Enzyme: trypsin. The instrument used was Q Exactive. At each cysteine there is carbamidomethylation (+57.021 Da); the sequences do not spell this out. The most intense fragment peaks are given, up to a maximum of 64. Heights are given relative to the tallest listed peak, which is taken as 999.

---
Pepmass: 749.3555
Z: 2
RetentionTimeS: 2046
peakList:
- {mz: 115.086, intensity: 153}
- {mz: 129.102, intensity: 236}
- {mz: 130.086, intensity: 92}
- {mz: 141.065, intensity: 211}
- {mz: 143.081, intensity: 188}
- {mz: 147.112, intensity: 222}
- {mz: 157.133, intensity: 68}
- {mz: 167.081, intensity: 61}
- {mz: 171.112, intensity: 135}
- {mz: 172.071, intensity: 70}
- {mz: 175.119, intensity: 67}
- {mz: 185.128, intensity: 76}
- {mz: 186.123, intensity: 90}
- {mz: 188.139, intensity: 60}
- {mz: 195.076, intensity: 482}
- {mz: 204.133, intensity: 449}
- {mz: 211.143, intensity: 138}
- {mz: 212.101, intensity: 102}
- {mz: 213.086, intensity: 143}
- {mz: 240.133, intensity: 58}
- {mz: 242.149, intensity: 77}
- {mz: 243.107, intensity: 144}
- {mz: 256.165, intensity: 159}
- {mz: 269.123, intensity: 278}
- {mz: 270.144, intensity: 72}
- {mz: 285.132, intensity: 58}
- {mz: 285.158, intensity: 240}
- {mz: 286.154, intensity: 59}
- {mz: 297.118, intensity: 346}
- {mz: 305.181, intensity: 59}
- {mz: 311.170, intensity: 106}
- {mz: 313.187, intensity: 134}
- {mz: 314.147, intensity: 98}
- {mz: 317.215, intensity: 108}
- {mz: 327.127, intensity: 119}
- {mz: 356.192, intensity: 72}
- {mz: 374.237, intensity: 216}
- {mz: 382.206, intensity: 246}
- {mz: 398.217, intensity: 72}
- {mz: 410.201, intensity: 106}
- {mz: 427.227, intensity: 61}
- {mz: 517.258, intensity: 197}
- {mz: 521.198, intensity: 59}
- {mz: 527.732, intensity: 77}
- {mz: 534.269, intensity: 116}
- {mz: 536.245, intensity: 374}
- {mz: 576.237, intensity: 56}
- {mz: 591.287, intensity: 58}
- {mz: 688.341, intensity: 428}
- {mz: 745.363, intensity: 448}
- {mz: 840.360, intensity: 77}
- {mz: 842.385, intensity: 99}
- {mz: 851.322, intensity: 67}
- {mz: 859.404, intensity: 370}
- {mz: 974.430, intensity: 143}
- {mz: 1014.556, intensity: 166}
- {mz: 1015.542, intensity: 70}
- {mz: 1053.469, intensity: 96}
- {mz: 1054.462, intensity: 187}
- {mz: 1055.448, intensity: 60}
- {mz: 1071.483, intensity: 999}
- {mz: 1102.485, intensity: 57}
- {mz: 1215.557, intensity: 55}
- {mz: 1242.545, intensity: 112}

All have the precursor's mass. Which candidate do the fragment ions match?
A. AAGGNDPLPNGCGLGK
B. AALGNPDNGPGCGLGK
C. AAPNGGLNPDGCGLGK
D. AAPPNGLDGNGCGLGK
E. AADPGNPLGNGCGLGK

Option: B; peptide: AALGNPDNGPGCGLGK. The b and y ion matches total 7 for A, 17 for B, 8 for C, 8 for D and 7 for E.

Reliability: 0.99
Ion assignments:
y11 1071.483
y2 204.133
y8 745.363
y7 688.341
y11^2 536.245
y9 859.404
internal GNP 269.123
internal LGNP 382.206
y1-18 129.102
y1 147.112
y4 374.237
b2 143.081
y11-17 1054.462
b3 256.165
a2 115.086
internal PD 213.086
y10 974.430
internal LG 171.112
b4 313.187
internal NPD 327.127
y5 534.269
y13 1242.545
y3 317.215
b5-17 410.201
internal NP 212.101
y9-17 842.385
y11-18 1053.469
y1-17 130.086
y2-18 186.123
internal ALG 242.149
y11-17^2 527.732
internal AL 185.128
internal ALGN 356.192
internal GN 172.071
internal AL-28 157.133
b5 427.227
y6 591.287